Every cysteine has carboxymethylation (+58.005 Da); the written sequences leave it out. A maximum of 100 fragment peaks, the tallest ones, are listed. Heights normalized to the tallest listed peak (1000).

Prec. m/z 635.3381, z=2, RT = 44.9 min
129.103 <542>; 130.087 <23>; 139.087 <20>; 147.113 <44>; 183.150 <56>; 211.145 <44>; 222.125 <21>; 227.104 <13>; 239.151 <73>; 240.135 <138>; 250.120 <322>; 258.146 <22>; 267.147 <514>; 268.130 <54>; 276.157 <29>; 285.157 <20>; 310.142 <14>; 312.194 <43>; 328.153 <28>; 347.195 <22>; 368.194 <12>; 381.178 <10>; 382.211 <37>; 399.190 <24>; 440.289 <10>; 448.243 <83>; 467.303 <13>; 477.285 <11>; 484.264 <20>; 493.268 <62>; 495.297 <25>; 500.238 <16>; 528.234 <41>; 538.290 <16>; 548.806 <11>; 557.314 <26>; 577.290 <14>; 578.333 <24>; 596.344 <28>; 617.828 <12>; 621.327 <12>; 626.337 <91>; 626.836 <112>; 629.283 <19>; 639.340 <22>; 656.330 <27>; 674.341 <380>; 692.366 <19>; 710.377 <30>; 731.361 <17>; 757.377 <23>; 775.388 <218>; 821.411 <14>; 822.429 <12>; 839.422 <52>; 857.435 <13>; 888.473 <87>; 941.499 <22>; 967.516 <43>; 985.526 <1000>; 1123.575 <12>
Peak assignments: y1 +K at 147.113 | y2 +E at 276.157 | y3 +A at 347.195 | y4 +T at 448.243 | y5 +E at 577.290 | y6 +P at 674.341 | y7 +T at 775.388 | y8 +I at 888.473 | y9 +P at 985.526 | y9^2+ at 493.268 | y10^2+ +K at 557.314 | b2 +[Formyl]-QK at 285.157 | b3 +P at 382.211 | b4 +I at 495.297 | b5 +T at 596.344 | b10 at 1123.575 | y1-H2O at 129.103 | y1-NH3 at 130.087 | y2-H2O at 258.146 | y6-H2O at 656.330 | y7-H2O at 757.377 | y9-H2O at 967.516 | y9-H2O^2+ at 484.264 | y10-NH3^2+ at 548.806 | b2-H2O at 267.147 | b2-NH3 at 268.130 | b4-H2O at 477.285 | b5-H2O at 578.333 | a4 at 467.303 | parent-H2O^2+ at 626.337 | PI-CO internal at 183.150 | PI internal at 211.145 | PE internal at 227.104 | TPE-H2O internal at 310.142 | PIT internal at 312.194 | TPE internal at 328.153 | PETA internal at 399.190 | KPIT internal at 440.289 | PETAE internal at 528.234 | PITPE internal at 538.290 | PITPET internal at 639.340 | parent-H2O^2+ isotope at 626.836
Candidate sequences:
#1 [Formyl]-QKPITPETAEK (confidence 90%)
Elemental formula: C55H92N14O20 | Calculated monoisotopic mass: 1268.6612 Da | Error: +0.3 ppm | Explained intensity: 82% | Source protein: Cell division control protein 42 homolog (CDC42, P60953) | Residues whose order the peaks leave open: none

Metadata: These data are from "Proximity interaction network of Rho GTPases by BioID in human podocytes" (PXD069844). The material is from Homo sapiens. Sample details: material: immortalized podocytes, streptavidin pulldown; treatment: BioID bait Cdc42; genotype: wild type. Digestion enzyme: trypsin. The measurements were made on Orbitrap Fusion.